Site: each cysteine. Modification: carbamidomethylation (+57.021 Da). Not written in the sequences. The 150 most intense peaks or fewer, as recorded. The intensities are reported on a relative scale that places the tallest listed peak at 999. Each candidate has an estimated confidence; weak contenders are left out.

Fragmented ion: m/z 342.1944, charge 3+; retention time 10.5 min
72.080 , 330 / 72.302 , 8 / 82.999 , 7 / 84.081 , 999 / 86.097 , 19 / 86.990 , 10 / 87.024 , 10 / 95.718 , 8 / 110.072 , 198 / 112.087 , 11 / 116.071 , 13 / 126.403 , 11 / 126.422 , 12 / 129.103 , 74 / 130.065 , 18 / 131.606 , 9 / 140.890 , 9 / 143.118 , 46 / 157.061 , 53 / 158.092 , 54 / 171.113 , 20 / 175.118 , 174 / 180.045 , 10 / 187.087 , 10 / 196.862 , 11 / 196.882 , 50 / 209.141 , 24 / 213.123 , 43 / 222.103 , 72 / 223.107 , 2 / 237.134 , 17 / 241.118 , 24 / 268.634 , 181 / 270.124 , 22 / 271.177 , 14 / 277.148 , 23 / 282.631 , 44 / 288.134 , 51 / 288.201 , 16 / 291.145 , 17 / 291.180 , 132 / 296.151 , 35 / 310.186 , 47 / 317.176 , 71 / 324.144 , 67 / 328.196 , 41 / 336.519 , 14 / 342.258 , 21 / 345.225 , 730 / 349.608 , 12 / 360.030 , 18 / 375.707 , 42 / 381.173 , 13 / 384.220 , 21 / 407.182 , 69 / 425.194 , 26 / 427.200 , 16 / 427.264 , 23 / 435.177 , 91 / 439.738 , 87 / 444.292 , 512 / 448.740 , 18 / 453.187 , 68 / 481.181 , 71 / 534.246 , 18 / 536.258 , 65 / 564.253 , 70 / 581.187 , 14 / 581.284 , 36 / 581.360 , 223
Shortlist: {"KEWHVGIR": 0.99}
PTMs: none
Monoisotopic mass: 1023.5614 Da
Mass error: -0.0 ppm
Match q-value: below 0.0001
Protein's organism: Sordaria macrospora
Explained peaks: 72.080 (Imm-V), 84.081 (Imm-K-NH3), 86.097 (Imm-L/I), 110.072 (Imm-H), 112.087 (Imm-R-NH3), 143.118 (internal-GI-CO), 158.092 (y1-NH3+), 171.113 (internal-GI), 175.118 (y1+), 209.141 (internal-HV-CO), 237.134 (internal-HV), 241.118 (b2-NH3+), 271.177 (y2-NH3+), 282.631 (b4-NH3++), 288.201 (y2+), 291.145 (b4++), 291.180 (y5++), 296.151 (internal-WH-CO), 324.144 (internal-WH), 328.196 (y3-NH3+), 336.519 (precursor-NH3+++), 345.225 (y3+), 375.707 (y6-NH3++), 384.220 (y6++), 427.200 (b3-NH3+), 427.264 (y4-NH3+), 435.177 (internal-EWH-H2O), 439.738 (y7-H2O++), 444.292 (y4+), 448.740 (y7++), 453.187 (internal-EWH), 564.253 (b4-NH3+), 581.284 (b4+)

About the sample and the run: Species sampled: Sordaria macrospora. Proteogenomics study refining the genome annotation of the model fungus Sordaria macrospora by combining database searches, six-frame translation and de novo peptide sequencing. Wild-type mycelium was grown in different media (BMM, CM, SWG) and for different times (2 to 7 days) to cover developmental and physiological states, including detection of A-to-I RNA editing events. Sample details: strain: R19027 (wild type); genotype: wild type; genome: PRJNA391581; material: mycelium; time: 7 days; medium: BMM liquid medium; method: trypsin digestion, pH 8. Enzymatic digestion was performed using trypsin.